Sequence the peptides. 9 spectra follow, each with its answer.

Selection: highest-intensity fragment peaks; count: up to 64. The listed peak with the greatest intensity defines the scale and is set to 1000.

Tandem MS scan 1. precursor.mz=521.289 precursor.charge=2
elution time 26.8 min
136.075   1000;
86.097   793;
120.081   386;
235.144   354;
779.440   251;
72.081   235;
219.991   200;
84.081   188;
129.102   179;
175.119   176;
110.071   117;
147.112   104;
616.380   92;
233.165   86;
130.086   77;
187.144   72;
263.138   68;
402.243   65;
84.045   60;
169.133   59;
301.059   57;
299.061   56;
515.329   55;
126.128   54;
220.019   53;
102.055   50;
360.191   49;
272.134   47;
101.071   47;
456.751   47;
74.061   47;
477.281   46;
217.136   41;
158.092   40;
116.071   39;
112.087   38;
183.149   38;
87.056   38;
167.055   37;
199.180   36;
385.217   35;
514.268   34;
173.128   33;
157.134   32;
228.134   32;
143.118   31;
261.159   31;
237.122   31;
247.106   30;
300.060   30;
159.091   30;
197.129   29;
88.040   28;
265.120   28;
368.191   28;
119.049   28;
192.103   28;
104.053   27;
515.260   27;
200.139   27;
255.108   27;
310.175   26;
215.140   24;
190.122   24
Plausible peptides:
* YVYTILNR - 99%
Ions assigned: 175.119 (y1+), 402.243 (y3+), 515.329 (y4+), 616.380 (y5+), 779.440 (y6+), 263.138 (b2+), 158.092 (y1-NH3+), 272.134 (y2-NH3+), 385.217 (y3-NH3+), 235.144 (a2+), 187.144 (internal TI-CO), 197.129 (internal TI-H2O), 200.139 (internal LN-CO), 215.140 (internal TI), 228.134 (internal LN), 237.122 (internal YT-CO), 247.106 (internal YT-H2O), 265.120 (internal YT), 72.081 (V immonium), 74.061 (T immonium), 86.097 (L/I immonium), 87.056 (N immonium), 112.087 (R-NH3 immonium), 136.075 (Y immonium)

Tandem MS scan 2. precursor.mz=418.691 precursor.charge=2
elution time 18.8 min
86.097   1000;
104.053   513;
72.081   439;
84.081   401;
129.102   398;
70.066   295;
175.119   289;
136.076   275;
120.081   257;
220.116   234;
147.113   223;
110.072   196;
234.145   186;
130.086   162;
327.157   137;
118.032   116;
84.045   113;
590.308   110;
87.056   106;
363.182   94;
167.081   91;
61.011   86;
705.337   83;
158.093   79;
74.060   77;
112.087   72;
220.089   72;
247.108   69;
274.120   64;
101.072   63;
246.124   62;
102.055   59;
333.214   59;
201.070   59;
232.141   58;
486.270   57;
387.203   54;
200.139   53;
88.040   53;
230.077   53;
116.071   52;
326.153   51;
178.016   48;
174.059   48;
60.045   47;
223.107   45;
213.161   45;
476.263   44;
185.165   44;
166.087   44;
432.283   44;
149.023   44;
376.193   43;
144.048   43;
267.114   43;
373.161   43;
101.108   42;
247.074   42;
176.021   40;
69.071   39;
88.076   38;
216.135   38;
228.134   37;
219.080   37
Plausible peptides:
* MDNLMGR - 99%
Ions assigned: 175.119 (y1+), 232.141 (y2+), 363.182 (y3+), 476.263 (y4+), 590.308 (y5+), 705.337 (y6+), 247.074 (b2+), 158.093 (y1-NH3+), 219.080 (a2+), 86.097 (L/I immonium), 87.056 (N immonium), 88.040 (D immonium), 104.053 (M immonium), 112.087 (R-NH3 immonium)

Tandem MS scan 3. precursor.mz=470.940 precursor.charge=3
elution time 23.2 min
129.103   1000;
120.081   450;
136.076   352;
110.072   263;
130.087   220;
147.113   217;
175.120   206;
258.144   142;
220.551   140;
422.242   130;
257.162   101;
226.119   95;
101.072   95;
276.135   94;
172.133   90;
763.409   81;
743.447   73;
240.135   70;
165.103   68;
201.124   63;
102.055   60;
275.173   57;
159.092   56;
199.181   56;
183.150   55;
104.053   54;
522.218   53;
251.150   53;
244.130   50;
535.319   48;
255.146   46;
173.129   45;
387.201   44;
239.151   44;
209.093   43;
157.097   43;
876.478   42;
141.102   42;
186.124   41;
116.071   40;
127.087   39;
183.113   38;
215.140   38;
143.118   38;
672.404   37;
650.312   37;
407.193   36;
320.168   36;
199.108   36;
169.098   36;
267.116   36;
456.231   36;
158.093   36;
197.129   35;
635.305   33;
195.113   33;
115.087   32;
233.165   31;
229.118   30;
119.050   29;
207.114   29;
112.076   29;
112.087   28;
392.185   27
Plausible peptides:
* LKDKYDIIFQK - 99%
Ions assigned: 147.113 (y1+), 275.173 (y2+), 422.242 (y3+), 535.319 (y4+), 763.409 (b6+), 876.478 (b7+), 129.103 (y1-H2O+), 130.087 (y1-NH3+), 257.162 (y2-H2O+), 258.144 (y2-NH3+), 392.185 (internal YDI), 407.193 (internal DKY), 522.218 (internal DKYD), 101.072 (Q immonium), 120.081 (F immonium), 136.076 (Y immonium)

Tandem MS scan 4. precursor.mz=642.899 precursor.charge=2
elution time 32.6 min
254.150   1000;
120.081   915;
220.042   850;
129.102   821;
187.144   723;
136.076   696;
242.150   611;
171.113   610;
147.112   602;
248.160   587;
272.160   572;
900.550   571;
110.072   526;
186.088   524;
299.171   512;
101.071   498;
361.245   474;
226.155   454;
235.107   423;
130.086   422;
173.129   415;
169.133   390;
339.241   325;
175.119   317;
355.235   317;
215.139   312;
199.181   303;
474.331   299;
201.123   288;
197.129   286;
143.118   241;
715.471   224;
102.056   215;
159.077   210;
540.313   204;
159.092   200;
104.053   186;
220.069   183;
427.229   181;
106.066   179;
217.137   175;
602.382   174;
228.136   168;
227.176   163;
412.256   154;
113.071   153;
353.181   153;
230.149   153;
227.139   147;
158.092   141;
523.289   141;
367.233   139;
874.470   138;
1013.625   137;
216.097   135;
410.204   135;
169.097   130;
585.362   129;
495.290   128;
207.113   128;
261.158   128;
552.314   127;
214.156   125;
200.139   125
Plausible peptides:
* LGTLGQLQILTK - 99%
Ions assigned: 147.112 (y1+), 248.160 (y2+), 361.245 (y3+), 474.331 (y4+), 602.382 (y5+), 715.471 (y6+), 900.550 (y8+), 1013.625 (y9+), 171.113 (b2+), 272.160 (b3+), 129.102 (y1-H2O+), 130.086 (y1-NH3+), 230.149 (y2-H2O+), 585.362 (y5-NH3+), 254.150 (b3-H2O+), 367.233 (b4-H2O+), 552.314 (b6-H2O+), 143.118 (a2+), 299.171 (internal LGQ), 355.235 (internal LQI), 412.256 (internal LGQL), 427.229 (internal GQLQ), 101.071 (Q immonium)

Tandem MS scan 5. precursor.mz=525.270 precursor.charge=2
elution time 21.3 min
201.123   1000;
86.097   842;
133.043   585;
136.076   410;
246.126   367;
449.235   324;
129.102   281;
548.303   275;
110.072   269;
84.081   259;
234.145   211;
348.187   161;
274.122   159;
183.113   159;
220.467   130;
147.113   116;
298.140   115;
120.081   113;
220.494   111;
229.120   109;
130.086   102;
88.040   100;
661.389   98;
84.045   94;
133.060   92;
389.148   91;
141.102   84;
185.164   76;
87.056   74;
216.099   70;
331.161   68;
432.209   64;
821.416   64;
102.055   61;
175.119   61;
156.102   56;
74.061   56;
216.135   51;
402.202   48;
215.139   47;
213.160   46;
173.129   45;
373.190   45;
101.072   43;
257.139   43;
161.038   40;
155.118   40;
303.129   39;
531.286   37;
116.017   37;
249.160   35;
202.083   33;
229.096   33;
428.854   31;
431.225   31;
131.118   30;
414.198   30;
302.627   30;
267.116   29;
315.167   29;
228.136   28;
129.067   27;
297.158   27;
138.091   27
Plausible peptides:
* DLC(+57.02)IVTNSK - 99%
Ions assigned: 147.113 (y1+), 234.145 (y2+), 348.187 (y3+), 449.235 (y4+), 548.303 (y5+), 661.389 (y6+), 821.416 (y7+), 229.120 (b2+), 389.148 (b3+), 129.102 (y1-H2O+), 130.086 (y1-NH3+), 216.135 (y2-H2O+), 331.161 (y3-NH3+), 431.225 (y4-H2O+), 432.209 (y4-NH3+), 402.202 (y7-H2O++), 88.040 (a1+), 201.123 (a2+), 185.164 (internal IV-CO), 202.083 (internal NS), 213.160 (internal IV), 216.099 (internal TN), 246.126 (internal LC(+57.02)-CO), 274.122 (internal LC(+57.02)), 297.158 (internal VTN-H2O), 303.129 (internal TNS), 315.167 (internal VTN), 373.190 (internal C(+57.02)IV), 74.061 (T immonium), 84.081 (K-NH3 immonium), 86.097 (L/I immonium), 87.056 (N immonium), 133.043 (C(cam) immonium)

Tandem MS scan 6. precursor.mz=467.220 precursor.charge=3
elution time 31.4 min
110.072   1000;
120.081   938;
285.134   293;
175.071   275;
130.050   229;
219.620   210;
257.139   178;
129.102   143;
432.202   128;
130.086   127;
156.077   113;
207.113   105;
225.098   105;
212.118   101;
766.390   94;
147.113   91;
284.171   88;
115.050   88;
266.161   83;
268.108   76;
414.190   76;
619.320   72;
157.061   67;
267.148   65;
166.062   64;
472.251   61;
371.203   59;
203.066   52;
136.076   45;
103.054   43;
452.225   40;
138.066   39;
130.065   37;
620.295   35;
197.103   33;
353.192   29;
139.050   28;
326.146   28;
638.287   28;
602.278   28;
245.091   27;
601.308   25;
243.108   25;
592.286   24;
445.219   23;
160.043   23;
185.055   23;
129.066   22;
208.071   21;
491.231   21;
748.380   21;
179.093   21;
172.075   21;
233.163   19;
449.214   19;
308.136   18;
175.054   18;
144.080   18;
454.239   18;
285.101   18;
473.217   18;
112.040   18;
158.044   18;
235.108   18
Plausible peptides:
* DSFFHFFTSHK - 99%
Ions assigned: 147.113 (y1+), 284.171 (y2+), 371.203 (y3+), 472.251 (y4+), 619.320 (y5+), 766.390 (y6+), 452.225 (y7++), 203.066 (b2+), 129.102 (y1-H2O+), 130.086 (y1-NH3+), 266.161 (y2-H2O+), 267.148 (y2-NH3+), 353.192 (y3-H2O+), 454.239 (y4-H2O+), 601.308 (y5-H2O+), 748.380 (y6-H2O+), 185.055 (b2-H2O+), 175.071 (a2+), 197.103 (internal SH-CO), 207.113 (internal SF-CO), 225.098 (internal SH), 235.108 (internal SF), 257.139 (internal FH-CO), 285.134 (internal FH), 308.136 (internal TSH-H2O), 326.146 (internal TSH), 432.202 (internal FFH), 473.217 (internal FTSH), 110.072 (H immonium), 120.081 (F immonium)

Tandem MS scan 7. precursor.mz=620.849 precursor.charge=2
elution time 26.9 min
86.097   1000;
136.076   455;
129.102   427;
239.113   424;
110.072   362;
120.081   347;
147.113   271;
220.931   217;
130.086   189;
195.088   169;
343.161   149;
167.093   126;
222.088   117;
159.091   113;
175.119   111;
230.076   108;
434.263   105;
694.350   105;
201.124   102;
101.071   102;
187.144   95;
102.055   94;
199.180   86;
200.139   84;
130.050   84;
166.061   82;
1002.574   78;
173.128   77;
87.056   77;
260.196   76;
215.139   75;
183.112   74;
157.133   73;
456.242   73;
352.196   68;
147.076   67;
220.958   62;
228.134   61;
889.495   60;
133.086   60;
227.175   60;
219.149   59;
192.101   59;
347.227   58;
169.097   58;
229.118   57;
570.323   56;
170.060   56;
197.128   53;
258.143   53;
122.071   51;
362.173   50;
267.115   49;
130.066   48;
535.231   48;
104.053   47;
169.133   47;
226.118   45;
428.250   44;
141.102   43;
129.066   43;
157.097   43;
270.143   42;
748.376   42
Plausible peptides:
* THIDNIISSLK - 99%
Ions assigned: 147.113 (y1+), 260.196 (y2+), 347.227 (y3+), 434.263 (y4+), 889.495 (y8+), 1002.574 (y9+), 570.323 (y10++), 239.113 (b2+), 352.196 (b3+), 694.350 (b6+), 129.102 (y1-H2O+), 130.086 (y1-NH3+), 343.161 (internal IDN), 428.250 (internal NIIS), 456.242 (internal IDNI), 86.097 (L/I immonium), 87.056 (N immonium), 110.072 (H immonium)

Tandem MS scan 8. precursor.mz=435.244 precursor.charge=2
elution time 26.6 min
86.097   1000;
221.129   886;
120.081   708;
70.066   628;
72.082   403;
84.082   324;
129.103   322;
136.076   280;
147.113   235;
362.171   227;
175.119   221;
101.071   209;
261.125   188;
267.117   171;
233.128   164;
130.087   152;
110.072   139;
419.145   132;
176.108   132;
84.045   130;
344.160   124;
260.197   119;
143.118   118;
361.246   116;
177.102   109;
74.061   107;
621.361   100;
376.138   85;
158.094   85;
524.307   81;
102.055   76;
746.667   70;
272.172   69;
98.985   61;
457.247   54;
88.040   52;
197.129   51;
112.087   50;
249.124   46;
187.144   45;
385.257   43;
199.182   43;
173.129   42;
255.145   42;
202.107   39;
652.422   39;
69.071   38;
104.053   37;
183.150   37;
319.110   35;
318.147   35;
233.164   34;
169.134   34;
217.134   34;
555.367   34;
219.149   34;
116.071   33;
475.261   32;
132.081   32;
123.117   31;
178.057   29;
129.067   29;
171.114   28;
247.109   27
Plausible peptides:
* TFPYTLK - 99%
Ions assigned: 147.113 (y1+), 260.197 (y2+), 361.246 (y3+), 524.307 (y4+), 621.361 (y5+), 249.124 (b2+), 129.103 (y1-H2O+), 130.087 (y1-NH3+), 74.061 (a1+), 221.129 (a2+), 233.128 (internal PY-CO), 261.125 (internal PY), 344.160 (internal PYT-H2O), 362.171 (internal PYT), 70.066 (P immonium), 84.082 (K-NH3 immonium), 86.097 (L/I immonium), 120.081 (F immonium), 136.076 (Y immonium)

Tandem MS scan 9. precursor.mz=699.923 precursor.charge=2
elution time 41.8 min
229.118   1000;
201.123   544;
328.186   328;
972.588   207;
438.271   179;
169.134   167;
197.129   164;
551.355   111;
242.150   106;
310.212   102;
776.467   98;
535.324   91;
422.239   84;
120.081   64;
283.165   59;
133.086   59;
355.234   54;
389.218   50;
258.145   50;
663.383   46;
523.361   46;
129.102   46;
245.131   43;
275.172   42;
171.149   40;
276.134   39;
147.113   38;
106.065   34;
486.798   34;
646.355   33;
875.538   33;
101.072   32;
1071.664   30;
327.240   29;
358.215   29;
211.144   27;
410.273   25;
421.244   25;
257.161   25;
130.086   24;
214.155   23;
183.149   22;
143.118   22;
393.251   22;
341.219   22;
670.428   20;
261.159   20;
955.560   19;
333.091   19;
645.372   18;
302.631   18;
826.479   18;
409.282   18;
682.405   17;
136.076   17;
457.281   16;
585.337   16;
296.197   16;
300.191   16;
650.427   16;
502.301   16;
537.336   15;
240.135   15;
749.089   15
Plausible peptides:
* DLVVPVLQLFQK - 99%
Ions assigned: 147.113 (y1+), 275.172 (y2+), 422.239 (y3+), 535.324 (y4+), 663.383 (y5+), 776.467 (y6+), 875.538 (y7+), 438.271 (y7++), 972.588 (y8+), 486.798 (y8++), 1071.664 (y9+), 229.118 (b2+), 328.186 (b3+), 129.102 (y1-H2O+), 130.086 (y1-NH3+), 257.161 (y2-H2O+), 258.145 (y2-NH3+), 646.355 (y5-NH3+), 955.560 (y8-NH3+), 201.123 (a2+), 300.191 (a3+), 169.134 (internal VP-CO), 197.129 (internal VP), 214.155 (internal LQ-CO), 242.150 (internal LQ), 261.159 (internal LF), 276.134 (internal FQ), 296.197 (internal VVP), 310.212 (internal PVL), 341.219 (internal VLQ), 355.234 (internal LQL), 389.218 (internal QLF), 409.282 (internal LVVP), 502.301 (internal LQLF), 551.355 (internal PVLQL), 101.072 (Q immonium), 120.081 (F immonium)

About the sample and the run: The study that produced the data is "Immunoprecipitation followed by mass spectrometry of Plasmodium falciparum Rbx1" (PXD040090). Organism of origin: Plasmodium falciparum 3D7. Conditions of this sample: genotype: episomal PfRbx1-myc expression; treatment: Myc-Trap immunoprecipitation; extract: anti-Myc immunoprecipitate eluate. Digested with trypsin. The measurements used Q Exactive HF as the mass spectrometer and HCD for fragmentation.